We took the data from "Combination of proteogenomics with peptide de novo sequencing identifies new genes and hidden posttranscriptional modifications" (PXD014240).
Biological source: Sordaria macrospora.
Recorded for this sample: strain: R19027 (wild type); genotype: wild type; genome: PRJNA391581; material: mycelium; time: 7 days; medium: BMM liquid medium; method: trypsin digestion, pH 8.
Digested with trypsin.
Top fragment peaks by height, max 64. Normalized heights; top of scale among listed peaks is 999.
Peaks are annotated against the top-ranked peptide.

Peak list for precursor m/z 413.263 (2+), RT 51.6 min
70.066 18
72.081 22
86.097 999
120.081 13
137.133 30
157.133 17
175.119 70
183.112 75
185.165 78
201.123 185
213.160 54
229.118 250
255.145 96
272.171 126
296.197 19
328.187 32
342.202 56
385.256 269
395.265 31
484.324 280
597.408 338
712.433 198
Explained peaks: y1 = 175.119, y2 = 272.171, y3 = 385.256, y5 = 597.408, b2 = 229.118, b3 = 328.187, y2-NH3 = 255.145, a2 = 201.123, internal-IV-CO = 185.165, internal-IV = 213.160, imm P = 70.066, imm V = 72.081, imm L/I = 86.097
Best match: DIVIIPR
Confidence: highly likely, 95%
Runners-up: none
Chemical formula: C38H68N10O10
Calculated monoisotopic mass: 824.5120 Da
Share of listed intensity explained: 78%
Bonds covered: 5 of 6
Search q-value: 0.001
Source protein: HbrB protein (SMACR_02302, A0A8S8ZYZ6)
Organism: Sordaria macrospora